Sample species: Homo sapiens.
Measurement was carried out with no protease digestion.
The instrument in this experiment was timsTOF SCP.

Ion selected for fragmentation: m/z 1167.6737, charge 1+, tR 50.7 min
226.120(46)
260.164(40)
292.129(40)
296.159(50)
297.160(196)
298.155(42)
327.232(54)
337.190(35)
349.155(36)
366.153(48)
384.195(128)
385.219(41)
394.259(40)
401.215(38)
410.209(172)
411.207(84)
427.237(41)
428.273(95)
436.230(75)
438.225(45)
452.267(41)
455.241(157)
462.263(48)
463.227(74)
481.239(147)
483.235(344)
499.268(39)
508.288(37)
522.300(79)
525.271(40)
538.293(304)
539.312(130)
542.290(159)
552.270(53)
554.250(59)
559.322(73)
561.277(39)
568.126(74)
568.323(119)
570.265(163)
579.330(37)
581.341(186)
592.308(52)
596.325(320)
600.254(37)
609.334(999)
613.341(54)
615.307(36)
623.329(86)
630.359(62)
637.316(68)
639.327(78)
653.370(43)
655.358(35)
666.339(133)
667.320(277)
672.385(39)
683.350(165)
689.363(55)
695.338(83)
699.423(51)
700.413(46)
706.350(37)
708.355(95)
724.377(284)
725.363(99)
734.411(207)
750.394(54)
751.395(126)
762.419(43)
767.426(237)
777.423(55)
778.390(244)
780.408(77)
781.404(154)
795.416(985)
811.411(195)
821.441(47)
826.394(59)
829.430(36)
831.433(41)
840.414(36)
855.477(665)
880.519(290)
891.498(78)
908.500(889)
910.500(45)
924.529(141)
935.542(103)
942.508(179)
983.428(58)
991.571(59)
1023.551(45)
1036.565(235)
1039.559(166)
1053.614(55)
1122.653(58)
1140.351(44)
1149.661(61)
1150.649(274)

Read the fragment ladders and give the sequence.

With m/z 1167.6737 and charge 1+, the precursor has a neutral mass of 1166.666 Da.

y series (read from the C-terminus; start 19.018, water plus a proton):
y2 260.164: +241.146 = a gap that fits L/I + Q (order open)
y4 559.322: +299.158 = a gap that fits L/I + W (order open)
y5 630.359: +71.037 = A
y7 855.477: +225.118 = a gap that fits P + Q (order open)
y8 942.508: +87.031 = S
y9 1039.559: +97.051 = P
MH+ - last y ion: 128.11 = K

b ladder, read from the N-terminal end, beginning with a proton (1.007):
b? 538.293: +537.286 = an unassigned stretch
b? 609.334: +71.041 = A
b? 795.416: +186.082 = W
b? 908.500: +113.084 = L/I
b? 1036.565: +128.065 = Q
Mass difference, last b ion to MH+ minus H2O: 113.10 = L/I

What the steps support is KPS(225.118 Da)AWLQL; they leave the rest open. Any L could be I.

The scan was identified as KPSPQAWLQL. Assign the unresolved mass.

PQ accounts for the 225.118 gap (calc. 225.111).
Whole peptide: calculated 1166.645 Da, measured 1166.666.

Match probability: 99%
Fragment annotation: y2 at 260.164 | y4 at 559.322 | y5 at 630.359 | y7 at 855.477 | y8 at 942.508 | y9 at 1039.559 | b5 at 538.293 | b6 at 609.334 | b7 at 795.416 | b8 at 908.500 | b9 at 1036.565 | y5-NH3 at 613.341 | b6-NH3 at 592.308 | b7-H2O at 777.423 | b7-NH3 at 778.390 | a6 at 581.341 | a7 at 767.426 | precursor-H2O at 1149.661 | precursor-NH3 at 1150.649 | internal PQ at 226.120 | internal PQA at 297.160 | internal PSPQ at 410.209 | internal PSPQA at 481.239 | internal PQAW at 483.235 | internal QAWL at 499.268 | internal PQAWL at 596.325 | internal PSPQAW at 667.320 | internal PQAWLQ at 724.377 | internal PSPQ+i at 411.207